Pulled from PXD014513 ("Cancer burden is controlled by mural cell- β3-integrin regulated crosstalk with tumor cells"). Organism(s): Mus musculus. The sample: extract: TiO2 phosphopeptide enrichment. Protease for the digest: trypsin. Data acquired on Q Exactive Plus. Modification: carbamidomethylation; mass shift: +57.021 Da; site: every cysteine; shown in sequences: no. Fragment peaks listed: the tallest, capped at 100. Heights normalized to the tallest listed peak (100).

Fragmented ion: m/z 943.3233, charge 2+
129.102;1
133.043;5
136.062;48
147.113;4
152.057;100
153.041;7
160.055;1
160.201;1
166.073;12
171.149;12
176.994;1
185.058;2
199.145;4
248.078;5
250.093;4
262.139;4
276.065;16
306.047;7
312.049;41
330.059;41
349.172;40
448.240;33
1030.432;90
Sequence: VVCDADDS[+79.9663]DS[+79.9663]DVVSDK, probability 90%
Modified residues: phosphorylation on S8 and phosphorylation on S10; Molecular formula: C67H110N18O39P2S; Calculated mass: 1884.6374 Da; Precursor error: -2.8 ppm; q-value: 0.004; Observed mass: 1884.632 Da; Order not shown by the fragments: C3-V12
Explained peaks: y1 147.11, y2 262.14, y3 349.17, y4 448.24, b2 199.15, y1-H2O 129.10, a2 171.15, immonium C(cam) 133.04